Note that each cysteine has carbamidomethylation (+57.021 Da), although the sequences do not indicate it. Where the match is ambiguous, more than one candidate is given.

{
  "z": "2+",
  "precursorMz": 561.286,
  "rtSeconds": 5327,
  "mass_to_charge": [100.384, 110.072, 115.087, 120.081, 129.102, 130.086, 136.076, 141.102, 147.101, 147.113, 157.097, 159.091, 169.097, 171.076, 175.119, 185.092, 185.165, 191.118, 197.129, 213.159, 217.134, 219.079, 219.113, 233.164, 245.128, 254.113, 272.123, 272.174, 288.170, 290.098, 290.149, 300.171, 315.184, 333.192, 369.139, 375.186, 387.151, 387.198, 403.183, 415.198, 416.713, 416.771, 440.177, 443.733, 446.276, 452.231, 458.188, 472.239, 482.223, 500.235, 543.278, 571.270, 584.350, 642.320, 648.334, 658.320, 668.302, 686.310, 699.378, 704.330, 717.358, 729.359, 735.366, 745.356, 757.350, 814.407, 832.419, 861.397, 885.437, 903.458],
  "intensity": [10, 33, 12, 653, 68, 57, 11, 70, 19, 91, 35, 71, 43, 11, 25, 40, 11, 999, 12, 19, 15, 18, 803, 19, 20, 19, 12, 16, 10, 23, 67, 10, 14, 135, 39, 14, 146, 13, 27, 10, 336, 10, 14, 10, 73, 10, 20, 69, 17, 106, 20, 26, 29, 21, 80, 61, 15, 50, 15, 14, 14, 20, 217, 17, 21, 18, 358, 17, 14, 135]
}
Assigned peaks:
* 147.113 = y1
* 333.192 = y2
* 446.276 = y3
* 648.334 = y5
* 735.366 = y6
* 832.419 = y7
* 416.713 = y7++
* 903.458 = y8
* 452.231 = y8++
* 219.113 = b2
* 290.149 = b3
* 387.198 = b4
* 129.102 = y1-H2O
* 130.086 = y1-NH3
* 717.358 = y6-H2O
* 814.407 = y7-H2O
* 885.437 = y8-H2O
* 191.118 = a2
* 141.102 = internal AP-CO
* 157.097 = internal PS-CO
* 169.097 = internal AP
* 185.092 = internal PS
* 254.113 = internal PSS-H2O
* 272.123 = internal PSS
* 272.174 = internal LW-CO
* 290.098 = internal SSD
* 300.171 = internal LW
* 387.151 = internal PSSD
* 403.183 = internal SSDL
* 415.198 = internal DLW
* 500.235 = internal PSSDL
* 686.310 = internal PSSDLW
* 120.081 = imm(F)
* 159.091 = imm(W)
Leading candidate: AFAPSSDLWK
Certainty: high, 99%
Elemental formula: C53H76N12O15; Theoretical neutral mass: 1120.5553 Da; Share of listed intensity explained: 87%; Backbone bonds with an ion: 7 of 9; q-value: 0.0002; Protein: Dynein axonemal heavy chain 7 (CHLRE_05g244250v5, A0A2K3DSC5); Position in protein: 1046-1055; Observed mass: 1120.557 Da; Order not shown by the fragments: A1-F2, S6-D7

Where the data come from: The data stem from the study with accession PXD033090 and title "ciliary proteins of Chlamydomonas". The biological source of the sample is Chlamydomonas reinhardtii. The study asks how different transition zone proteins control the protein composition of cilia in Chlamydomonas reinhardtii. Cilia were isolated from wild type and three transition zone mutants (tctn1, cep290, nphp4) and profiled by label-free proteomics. Recorded for this sample: strain: 21gr (CC-1690, mt+); genotype: wild type; material: cilia. The peptides come from proteins digested with trypsin. Fragment spectra were generated by HCD and measured on Q Exactive HF.